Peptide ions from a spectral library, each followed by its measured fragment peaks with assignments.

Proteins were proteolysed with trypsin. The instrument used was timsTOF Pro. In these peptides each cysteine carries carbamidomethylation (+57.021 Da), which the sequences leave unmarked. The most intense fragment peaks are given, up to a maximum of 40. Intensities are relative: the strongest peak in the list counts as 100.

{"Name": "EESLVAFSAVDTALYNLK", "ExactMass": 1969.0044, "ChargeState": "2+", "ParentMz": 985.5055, "peakList": [
  {"x": 346.122, "I": 20, "ann": "b3"},
  {"x": 346.132, "I": 26},
  {"x": 358.158, "I": 16},
  {"x": 374.235, "I": 11, "ann": "y3"},
  {"x": 431.212, "I": 22, "ann": "a4"},
  {"x": 441.195, "I": 37, "ann": "b4-H2O"},
  {"x": 459.202, "I": 44, "ann": "b4"},
  {"x": 512.238, "I": 13},
  {"x": 530.246, "I": 15},
  {"x": 530.283, "I": 25, "ann": "a5"},
  {"x": 537.302, "I": 20, "ann": "y4"},
  {"x": 540.265, "I": 24, "ann": "b5-H2O"},
  {"x": 558.275, "I": 83, "ann": "b5"},
  {"x": 564.226, "I": 11},
  {"x": 611.300, "I": 35, "ann": "b6-H2O"},
  {"x": 629.312, "I": 60, "ann": "b6"},
  {"x": 650.379, "I": 27, "ann": "y5"},
  {"x": 677.314, "I": 21},
  {"x": 707.378, "I": 11},
  {"x": 748.387, "I": 13, "ann": "a7"},
  {"x": 758.366, "I": 21, "ann": "b7-H2O"},
  {"x": 769.376, "I": 29},
  {"x": 776.380, "I": 58, "ann": "b7"},
  {"x": 812.951, "I": 13, "ann": "y15 2+"},
  {"x": 822.468, "I": 52, "ann": "y7"},
  {"x": 863.404, "I": 11, "ann": "b8"},
  {"x": 898.431, "I": 17},
  {"x": 916.437, "I": 16, "ann": "b9-H2O"},
  {"x": 934.442, "I": 14, "ann": "b9"},
  {"x": 937.497, "I": 66, "ann": "y8"},
  {"x": 976.502, "I": 11, "ann": "p-H2O 2+"},
  {"x": 1033.522, "I": 16, "ann": "b10"},
  {"x": 1036.563, "I": 85, "ann": "y9"},
  {"x": 1107.602, "I": 26, "ann": "y10"},
  {"x": 1194.632, "I": 79, "ann": "y11"},
  {"x": 1341.700, "I": 48, "ann": "y12"},
  {"x": 1412.739, "I": 59, "ann": "y13"},
  {"x": 1511.817, "I": 17, "ann": "y14"},
  {"x": 1969.054, "I": 46},
  {"x": 1970.007, "I": 100, "ann": "p"}
]}
Assignment confidence: very high

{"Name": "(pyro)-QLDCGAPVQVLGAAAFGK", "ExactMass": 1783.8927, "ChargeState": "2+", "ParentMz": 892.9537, "peakList": [
  {"x": 325.188, "I": 14, "ann": "internal-PVQ"},
  {"x": 333.092, "I": 7},
  {"x": 340.147, "I": 6, "ann": "b3"},
  {"x": 357.178, "I": 7},
  {"x": 403.210, "I": 10},
  {"x": 409.171, "I": 13},
  {"x": 422.236, "I": 7, "ann": "y4"},
  {"x": 423.246, "I": 16},
  {"x": 448.181, "I": 6},
  {"x": 466.190, "I": 100},
  {"x": 516.298, "I": 8},
  {"x": 557.198, "I": 46, "ann": "b5"},
  {"x": 564.313, "I": 10, "ann": "y6"},
  {"x": 579.333, "I": 24, "ann": "y12 2+"},
  {"x": 579.840, "I": 28},
  {"x": 600.244, "I": 5, "ann": "a6"},
  {"x": 614.854, "I": 9, "ann": "y13 2+"},
  {"x": 621.333, "I": 45, "ann": "y7"},
  {"x": 628.236, "I": 63, "ann": "b6"},
  {"x": 665.392, "I": 6},
  {"x": 725.296, "I": 6, "ann": "b7"},
  {"x": 734.411, "I": 47, "ann": "y8"},
  {"x": 785.475, "I": 10},
  {"x": 807.472, "I": 19},
  {"x": 824.365, "I": 6, "ann": "b8"},
  {"x": 833.484, "I": 17, "ann": "y9"},
  {"x": 914.504, "I": 16},
  {"x": 944.508, "I": 12, "ann": "y10-NH3"},
  {"x": 948.486, "I": 6},
  {"x": 952.415, "I": 5, "ann": "b9"},
  {"x": 961.542, "I": 37, "ann": "y10"},
  {"x": 1027.589, "I": 6},
  {"x": 1030.010, "I": 5},
  {"x": 1037.850, "I": 5},
  {"x": 1051.488, "I": 10, "ann": "b10"},
  {"x": 1060.628, "I": 5, "ann": "y11"},
  {"x": 1084.525, "I": 9},
  {"x": 1157.660, "I": 88, "ann": "y12"},
  {"x": 1158.714, "I": 5},
  {"x": 1785.820, "I": 7}
]}
Assignment confidence: very high

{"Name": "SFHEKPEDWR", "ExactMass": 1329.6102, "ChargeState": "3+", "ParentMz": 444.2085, "peakList": [
  {"x": 207.110, "I": 4, "ann": "a2"},
  {"x": 239.112, "I": 3},
  {"x": 249.094, "I": 5},
  {"x": 267.105, "I": 13},
  {"x": 274.119, "I": 6},
  {"x": 285.133, "I": 9, "ann": "internal-FH"},
  {"x": 299.150, "I": 5},
  {"x": 324.141, "I": 4},
  {"x": 342.128, "I": 18, "ann": "internal-PED"},
  {"x": 344.169, "I": 12, "ann": "a3"},
  {"x": 354.153, "I": 11, "ann": "b3-H2O"},
  {"x": 354.165, "I": 8},
  {"x": 359.180, "I": 4},
  {"x": 361.195, "I": 100, "ann": "y2"},
  {"x": 366.175, "I": 5, "ann": "y8 3+"},
  {"x": 372.165, "I": 10, "ann": "b3"},
  {"x": 377.191, "I": 4, "ann": "internal-HEK-H2O"},
  {"x": 395.199, "I": 5, "ann": "internal-HEK"},
  {"x": 414.170, "I": 4},
  {"x": 442.169, "I": 3},
  {"x": 459.199, "I": 5, "ann": "y3-NH3"},
  {"x": 473.214, "I": 3},
  {"x": 476.223, "I": 19, "ann": "y3"},
  {"x": 500.205, "I": 7},
  {"x": 519.248, "I": 3},
  {"x": 528.204, "I": 4, "ann": "internal-PEDW"},
  {"x": 542.270, "I": 3, "ann": "internal-FHEK"},
  {"x": 545.231, "I": 3},
  {"x": 548.760, "I": 6, "ann": "y8 2+"},
  {"x": 587.254, "I": 18, "ann": "y4-H2O"},
  {"x": 588.236, "I": 4, "ann": "y4-NH3"},
  {"x": 605.264, "I": 25, "ann": "y4"},
  {"x": 666.298, "I": 6},
  {"x": 684.309, "I": 4, "ann": "y5-H2O"},
  {"x": 685.289, "I": 13, "ann": "y5-NH3"},
  {"x": 702.317, "I": 73, "ann": "y5"},
  {"x": 813.382, "I": 7, "ann": "y6-NH3"},
  {"x": 830.415, "I": 25, "ann": "y6"},
  {"x": 941.441, "I": 11, "ann": "y7-H2O"},
  {"x": 959.453, "I": 16, "ann": "y7"}
]}
Assignment confidence: very high

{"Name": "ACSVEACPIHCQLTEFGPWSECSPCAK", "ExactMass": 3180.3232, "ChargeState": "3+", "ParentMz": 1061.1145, "peakList": [
  {"x": 418.176, "I": 1, "ann": "b4"},
  {"x": 475.231, "I": 2, "ann": "y4"},
  {"x": 547.219, "I": 2, "ann": "b5"},
  {"x": 722.296, "I": 3, "ann": "y6"},
  {"x": 778.278, "I": 2, "ann": "b7"},
  {"x": 851.339, "I": 1, "ann": "y7"},
  {"x": 939.372, "I": 2},
  {"x": 939.912, "I": 1, "ann": "y16-H2O 2+"},
  {"x": 981.917, "I": 4},
  {"x": 1056.438, "I": 2},
  {"x": 1221.502, "I": 7, "ann": "y10"},
  {"x": 1278.525, "I": 7, "ann": "y11"},
  {"x": 1319.062, "I": 2},
  {"x": 1415.554, "I": 1},
  {"x": 1425.588, "I": 7, "ann": "y12"},
  {"x": 1554.628, "I": 3, "ann": "y13"},
  {"x": 1627.696, "I": 2, "ann": "b14"},
  {"x": 1757.753, "I": 6},
  {"x": 1885.793, "I": 2, "ann": "b16-H2O"},
  {"x": 1904.808, "I": 5},
  {"x": 1960.829, "I": 8, "ann": "b17"},
  {"x": 1963.837, "I": 2},
  {"x": 2331.004, "I": 2, "ann": "b20"},
  {"x": 2404.038, "I": 4, "ann": "y20"},
  {"x": 2460.041, "I": 2, "ann": "b21"},
  {"x": 2565.084, "I": 3},
  {"x": 2620.063, "I": 2, "ann": "b22"},
  {"x": 2707.088, "I": 3, "ann": "b23"},
  {"x": 2766.182, "I": 2},
  {"x": 2863.211, "I": 3, "ann": "y24"},
  {"x": 2950.245, "I": 2, "ann": "y25"},
  {"x": 3163.303, "I": 6},
  {"x": 3177.473, "I": 3},
  {"x": 3181.322, "I": 100, "ann": "p"},
  {"x": 3186.517, "I": 1}
]}
Assignment confidence: very high

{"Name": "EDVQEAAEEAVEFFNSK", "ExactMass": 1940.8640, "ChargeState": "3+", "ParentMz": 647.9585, "peakList": [
  {"x": 226.117, "I": 9},
  {"x": 277.115, "I": 16, "ann": "internal-EF"},
  {"x": 331.159, "I": 8, "ann": "y3-NH3"},
  {"x": 332.162, "I": 12},
  {"x": 343.161, "I": 13, "ann": "internal-DVQ"},
  {"x": 348.184, "I": 39, "ann": "y3"},
  {"x": 382.158, "I": 8},
  {"x": 409.180, "I": 8},
  {"x": 415.194, "I": 9},
  {"x": 464.227, "I": 9},
  {"x": 478.227, "I": 11, "ann": "y4-NH3"},
  {"x": 485.141, "I": 8},
  {"x": 494.899, "I": 7},
  {"x": 495.252, "I": 18, "ann": "y4"},
  {"x": 501.207, "I": 13},
  {"x": 511.219, "I": 10},
  {"x": 512.243, "I": 7},
  {"x": 531.178, "I": 8},
  {"x": 544.233, "I": 15},
  {"x": 546.279, "I": 8},
  {"x": 564.352, "I": 7},
  {"x": 601.241, "I": 27, "ann": "b5"},
  {"x": 602.263, "I": 10},
  {"x": 607.291, "I": 7},
  {"x": 624.258, "I": 19},
  {"x": 625.291, "I": 11, "ann": "y5-NH3"},
  {"x": 636.263, "I": 8},
  {"x": 642.321, "I": 87, "ann": "y5"},
  {"x": 654.271, "I": 42, "ann": "b6-H2O"},
  {"x": 672.279, "I": 32, "ann": "b6"},
  {"x": 743.316, "I": 34, "ann": "b7"},
  {"x": 771.363, "I": 100, "ann": "y6"},
  {"x": 774.290, "I": 9},
  {"x": 870.431, "I": 46, "ann": "y7"},
  {"x": 872.363, "I": 8, "ann": "b8"},
  {"x": 936.379, "I": 7},
  {"x": 941.466, "I": 33, "ann": "y8"},
  {"x": 1001.402, "I": 17, "ann": "b9"},
  {"x": 1054.426, "I": 8, "ann": "b10-H2O"},
  {"x": 1199.547, "I": 8, "ann": "y10"}
]}
Assignment confidence: very high